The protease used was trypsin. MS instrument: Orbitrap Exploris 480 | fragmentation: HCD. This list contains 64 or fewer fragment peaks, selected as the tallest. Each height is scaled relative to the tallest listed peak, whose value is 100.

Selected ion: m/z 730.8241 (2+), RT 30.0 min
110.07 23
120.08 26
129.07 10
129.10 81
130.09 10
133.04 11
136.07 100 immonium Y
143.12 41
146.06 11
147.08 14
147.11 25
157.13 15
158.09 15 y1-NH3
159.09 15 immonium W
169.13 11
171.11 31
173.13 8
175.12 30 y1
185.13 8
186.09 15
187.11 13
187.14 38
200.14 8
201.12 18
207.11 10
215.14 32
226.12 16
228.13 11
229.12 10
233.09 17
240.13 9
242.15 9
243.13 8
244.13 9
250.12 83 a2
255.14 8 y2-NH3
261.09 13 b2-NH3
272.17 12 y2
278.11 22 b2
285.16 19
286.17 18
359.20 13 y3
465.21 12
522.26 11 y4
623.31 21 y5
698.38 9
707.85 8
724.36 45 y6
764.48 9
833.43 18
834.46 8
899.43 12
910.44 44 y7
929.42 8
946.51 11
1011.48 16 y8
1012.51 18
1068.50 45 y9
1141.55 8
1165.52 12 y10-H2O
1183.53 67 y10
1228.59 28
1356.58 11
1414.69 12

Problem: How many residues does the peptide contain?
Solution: A total of 12 residues.

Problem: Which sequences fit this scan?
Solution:
1) NYDGTWTTYSPR, 99%

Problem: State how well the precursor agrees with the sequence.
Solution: theoretical_mz=730.8257; error=-2.2 ppm.

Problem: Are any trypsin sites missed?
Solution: The peptide contains none.

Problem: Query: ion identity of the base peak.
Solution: You are looking at immonium Y at m/z 136.07, which corresponds to the immonium ion of tyrosine.

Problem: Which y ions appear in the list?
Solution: y1, y2, y3, y4, y5, y6, y7, y8, y9 and y10.